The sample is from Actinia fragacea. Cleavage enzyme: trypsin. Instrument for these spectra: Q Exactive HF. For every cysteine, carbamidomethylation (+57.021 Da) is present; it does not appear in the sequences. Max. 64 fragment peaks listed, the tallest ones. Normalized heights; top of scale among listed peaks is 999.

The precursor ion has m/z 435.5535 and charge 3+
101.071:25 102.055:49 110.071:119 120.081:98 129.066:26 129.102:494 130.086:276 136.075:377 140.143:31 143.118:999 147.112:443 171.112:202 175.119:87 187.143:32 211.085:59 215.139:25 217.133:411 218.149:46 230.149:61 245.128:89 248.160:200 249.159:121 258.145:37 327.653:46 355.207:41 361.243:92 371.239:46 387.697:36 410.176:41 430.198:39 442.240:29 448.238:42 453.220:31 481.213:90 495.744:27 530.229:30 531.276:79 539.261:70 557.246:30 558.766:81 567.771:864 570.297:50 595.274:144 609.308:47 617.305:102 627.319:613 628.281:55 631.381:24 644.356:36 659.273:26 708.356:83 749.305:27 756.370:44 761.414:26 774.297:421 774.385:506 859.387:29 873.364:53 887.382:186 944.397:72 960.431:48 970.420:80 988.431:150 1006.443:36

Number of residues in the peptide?
Residue count: 12.

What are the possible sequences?
AVGSNDREDLTK
Reliability: 0.99

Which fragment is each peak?
| m/z | ion |
|---|---|
| 102.055 | Imm-E |
| 129.102 | y1-H2O |
| 130.086 | y1-NH3 |
| 143.118 | a2 |
| 147.112 | y1 |
| 171.112 | b2 |
| 230.149 | y2-H2O |
| 248.160 | y2 |
| 361.243 | y3 |
| 495.744 | y8++ |
| 539.261 | y9++ |
| 558.766 | y10-H2O++ |
| 567.771 | y10++ |
| 617.305 | y11++ |
| 761.414 | y6 |
| 944.397 | b9 |

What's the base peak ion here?
m/z 143.118, ion a2, the first 2 residues (AV), charge 1+, minus CO.